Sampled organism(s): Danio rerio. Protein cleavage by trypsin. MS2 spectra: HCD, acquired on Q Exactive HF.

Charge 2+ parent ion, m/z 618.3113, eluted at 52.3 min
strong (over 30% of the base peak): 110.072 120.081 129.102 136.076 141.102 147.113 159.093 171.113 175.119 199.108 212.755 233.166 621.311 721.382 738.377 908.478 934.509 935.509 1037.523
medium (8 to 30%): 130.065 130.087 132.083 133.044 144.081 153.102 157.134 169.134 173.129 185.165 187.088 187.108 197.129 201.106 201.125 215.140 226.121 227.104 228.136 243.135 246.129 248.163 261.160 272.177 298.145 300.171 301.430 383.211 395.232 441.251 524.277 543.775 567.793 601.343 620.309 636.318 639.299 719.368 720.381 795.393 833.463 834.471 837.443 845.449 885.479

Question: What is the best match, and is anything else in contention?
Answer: {"TPEAVVDEFTK": "99%"}

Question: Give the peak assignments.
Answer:
imm(F)	120.08
y1-H2O	129.10
y1-NH3	130.09
y1	147.11
a2	171.11
b2	199.11
y2	248.16
int(PEA)	298.15
y3	395.23
y4	524.28
y10++	567.79
y5	639.30
y6	738.38
y7	837.44
y8	908.48
y9	1037.52

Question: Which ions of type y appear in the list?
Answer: y1, y2, y3, y4, y5, y6, y7, y8, y9 and y10.

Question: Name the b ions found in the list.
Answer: b2.

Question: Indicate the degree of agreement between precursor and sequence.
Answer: By calculation the m/z is 618.3113, which means an error of -0.1 ppm.